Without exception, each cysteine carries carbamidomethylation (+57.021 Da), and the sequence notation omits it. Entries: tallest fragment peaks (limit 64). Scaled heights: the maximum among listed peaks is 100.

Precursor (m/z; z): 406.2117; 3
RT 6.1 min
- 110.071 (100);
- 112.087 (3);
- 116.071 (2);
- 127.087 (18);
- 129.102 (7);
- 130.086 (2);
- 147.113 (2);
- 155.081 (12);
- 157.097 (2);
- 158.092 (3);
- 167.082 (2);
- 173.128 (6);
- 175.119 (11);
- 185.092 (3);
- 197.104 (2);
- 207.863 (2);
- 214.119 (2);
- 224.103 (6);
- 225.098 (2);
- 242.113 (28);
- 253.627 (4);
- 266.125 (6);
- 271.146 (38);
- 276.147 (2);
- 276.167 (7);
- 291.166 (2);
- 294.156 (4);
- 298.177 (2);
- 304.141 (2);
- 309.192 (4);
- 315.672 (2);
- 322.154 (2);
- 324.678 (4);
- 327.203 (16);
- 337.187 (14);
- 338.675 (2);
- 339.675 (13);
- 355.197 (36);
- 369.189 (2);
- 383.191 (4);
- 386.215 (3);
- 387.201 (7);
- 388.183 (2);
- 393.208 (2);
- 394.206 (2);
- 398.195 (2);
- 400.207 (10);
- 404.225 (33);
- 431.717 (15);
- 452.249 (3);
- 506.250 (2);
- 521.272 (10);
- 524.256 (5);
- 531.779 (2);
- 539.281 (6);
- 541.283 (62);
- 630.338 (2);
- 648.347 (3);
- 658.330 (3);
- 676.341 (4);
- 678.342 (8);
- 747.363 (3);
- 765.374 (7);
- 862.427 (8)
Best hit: AP[Oxidation]GIPSGMETLK
P(correct): 0.60
Could also be: none of these [0.40]
Assignments:
- y1-H2O, 129.102
- y1-NH3, 130.086
- y1, 147.113
- a2, 157.097
- b2-H2O, 167.082
- b2, 185.092
- a3, 214.119
- b3-H2O, 224.103
- b3, 242.113
- int IPS, 298.177
- a4, 327.203
- b4-H2O, 337.187
- y6 2+, 339.675
- b4, 355.197
- y7 2+, 383.191
- precursor-H2O 3+, 400.207
- y8 2+, 431.717
- b5, 452.249
- b6-H2O, 521.272
- b6, 539.281
- y6, 678.342
- y7-H2O, 747.363
- y7, 765.374
- y8, 862.427

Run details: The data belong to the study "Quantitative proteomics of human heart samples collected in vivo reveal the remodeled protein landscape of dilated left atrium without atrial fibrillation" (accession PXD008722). The sample under study is from Homo sapiens. The proteins underwent trypsin digestion. Measured on Q Exactive (HCD).